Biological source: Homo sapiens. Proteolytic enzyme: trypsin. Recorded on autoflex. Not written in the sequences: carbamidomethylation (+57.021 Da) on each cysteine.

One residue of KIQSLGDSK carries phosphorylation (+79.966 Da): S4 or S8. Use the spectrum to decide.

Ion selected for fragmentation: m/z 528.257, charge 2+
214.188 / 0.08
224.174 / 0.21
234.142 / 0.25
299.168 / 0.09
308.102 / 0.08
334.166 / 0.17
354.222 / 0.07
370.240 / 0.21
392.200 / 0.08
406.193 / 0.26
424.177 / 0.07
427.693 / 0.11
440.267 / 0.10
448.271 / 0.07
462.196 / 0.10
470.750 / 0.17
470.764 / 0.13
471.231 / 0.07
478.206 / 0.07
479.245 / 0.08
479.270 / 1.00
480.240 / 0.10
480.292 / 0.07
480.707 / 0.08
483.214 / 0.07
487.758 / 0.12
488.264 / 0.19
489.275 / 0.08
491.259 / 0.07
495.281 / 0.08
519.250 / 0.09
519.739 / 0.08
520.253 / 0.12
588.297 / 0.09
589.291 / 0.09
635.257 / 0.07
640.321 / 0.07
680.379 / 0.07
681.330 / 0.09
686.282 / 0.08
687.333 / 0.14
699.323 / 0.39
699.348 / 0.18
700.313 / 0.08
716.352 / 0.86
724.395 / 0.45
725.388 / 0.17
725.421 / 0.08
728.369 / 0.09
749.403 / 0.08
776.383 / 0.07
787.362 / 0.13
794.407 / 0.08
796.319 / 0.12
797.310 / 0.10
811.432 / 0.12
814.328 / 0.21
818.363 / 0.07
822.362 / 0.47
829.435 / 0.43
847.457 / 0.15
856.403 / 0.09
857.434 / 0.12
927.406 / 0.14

With the modification at S4, the peptide reads KIQS[Phospho]LGDSK. Supporting ion data: y2 at 234.142, y4 at 406.193 and b7 at 822.362. Fit: S4, not S8.

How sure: 99%
Fragment matches:
m/z 214.188: a2
m/z 224.174: b2-18
m/z 234.142: y2
m/z 370.240: b3
m/z 406.193: y4
m/z 479.270: precursor-98(2+)
m/z 519.250: precursor-18(2+)
m/z 519.739: precursor-17(2+)
m/z 588.297: y6-98
m/z 686.282: y6
m/z 716.352: y7-98
m/z 724.395: b7-98
m/z 796.319: y7-18
m/z 797.310: y7-17
m/z 811.432: b8-98
m/z 814.328: y7
m/z 822.362: b7
m/z 829.435: y8-98
m/z 927.406: y8